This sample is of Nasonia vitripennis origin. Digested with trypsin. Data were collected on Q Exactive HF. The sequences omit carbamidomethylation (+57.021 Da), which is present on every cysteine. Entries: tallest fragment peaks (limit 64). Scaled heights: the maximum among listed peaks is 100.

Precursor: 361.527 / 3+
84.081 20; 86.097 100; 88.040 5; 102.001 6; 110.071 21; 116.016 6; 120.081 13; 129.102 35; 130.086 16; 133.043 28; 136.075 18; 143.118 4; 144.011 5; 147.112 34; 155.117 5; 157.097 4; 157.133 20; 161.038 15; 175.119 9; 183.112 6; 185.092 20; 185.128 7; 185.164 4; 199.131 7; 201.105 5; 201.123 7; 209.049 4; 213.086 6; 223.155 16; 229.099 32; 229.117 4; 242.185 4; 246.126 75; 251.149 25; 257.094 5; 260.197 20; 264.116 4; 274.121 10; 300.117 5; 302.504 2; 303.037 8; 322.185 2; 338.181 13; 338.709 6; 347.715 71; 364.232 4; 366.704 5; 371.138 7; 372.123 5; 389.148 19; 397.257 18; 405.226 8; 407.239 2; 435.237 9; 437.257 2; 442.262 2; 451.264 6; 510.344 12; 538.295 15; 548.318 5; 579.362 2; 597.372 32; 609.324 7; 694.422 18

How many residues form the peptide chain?
9 residues.

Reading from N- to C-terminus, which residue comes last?
Residue: lysine (K).

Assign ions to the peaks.
147.112: y1 +K | 260.197: y2 +I | 397.257: y3 +H | 199.131: y3 2+ | 597.372: y5 +SI | 694.422: y6 +P | 347.715: y6 2+ | 405.226: y7 2+ +D | 274.121: b2 +CI | 389.148: b3 +D | 129.102: y1-H2O | 130.086: y1-NH3 | 242.185: y2-H2O | 579.362: y5-H2O | 338.709: y6-H2O 2+ | 371.138: b3-H2O | 133.043: a1 | 246.126: a2 | 157.097: internal PS-CO | 183.112: internal SI-H2O | 185.092: internal PS | 201.123: internal SI | 213.086: internal DP | 223.155: internal IH-CO | 229.117: internal ID | 251.149: internal IH | 300.117: internal DPS | 338.181: internal SIH | 364.232: internal IHI | 435.237: internal PSIH | 451.264: internal SIHI | 548.318: internal PSIHI | 84.081: imm. K-NH3 | 86.097: imm. L/I | 88.040: imm. D | 110.071: imm. H

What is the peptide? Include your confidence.
CIDPSIHIK
Confidence in the match: 0.99

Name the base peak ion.
The peak at m/z 86.097 is imm. L/I: the immonium ion of leucine or isoleucine.

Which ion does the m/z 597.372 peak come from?
m/z 597.372 is identified as y5, representing the last 5 residues (SIHIK), charge 1+.